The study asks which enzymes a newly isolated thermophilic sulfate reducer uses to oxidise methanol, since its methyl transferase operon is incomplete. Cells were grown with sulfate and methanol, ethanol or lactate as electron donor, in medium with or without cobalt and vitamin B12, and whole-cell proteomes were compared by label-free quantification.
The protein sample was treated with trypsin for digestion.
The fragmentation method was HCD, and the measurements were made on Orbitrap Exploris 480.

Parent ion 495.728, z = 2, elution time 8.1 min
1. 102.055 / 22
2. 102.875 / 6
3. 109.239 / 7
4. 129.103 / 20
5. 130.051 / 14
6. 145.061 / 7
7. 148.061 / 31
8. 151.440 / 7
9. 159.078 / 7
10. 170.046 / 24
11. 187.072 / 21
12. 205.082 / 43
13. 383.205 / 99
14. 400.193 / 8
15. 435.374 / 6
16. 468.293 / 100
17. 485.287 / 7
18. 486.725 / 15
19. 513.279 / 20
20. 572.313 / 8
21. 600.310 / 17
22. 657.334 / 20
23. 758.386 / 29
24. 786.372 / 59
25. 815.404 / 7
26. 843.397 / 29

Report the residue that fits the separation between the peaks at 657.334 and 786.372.
Taking the difference yields 129.038, in agreement with glutamate (E), residue mass 129.043.

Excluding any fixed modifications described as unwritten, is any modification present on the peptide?
No, none.

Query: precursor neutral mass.
The calculation (m/z − 1.00728) × 2 returns 989.441 Da.

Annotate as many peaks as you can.
b7 786.372
y2 205.082
y1 148.061
b8 843.397
imm(E) 102.055
y2-18 187.072
b6 657.334
parent-18^2 486.725
y1-18 130.051
b3 400.193
a8 815.404

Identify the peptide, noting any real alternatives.
NRETGVEGE [98%]

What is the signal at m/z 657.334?
m/z: 657.334 | Ion: b6 | Description: the first 6 residues (NRETGV), charge 1+

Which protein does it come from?
O-antigen ligase-related domain-containing protein (GFC01_03800, A0A6N7IN59, Desulfofundulus thermobenzoicus), residues 513 to 521.

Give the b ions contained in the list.
b3, b6, b7 and b8.

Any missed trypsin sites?
Yes, 1: after R2.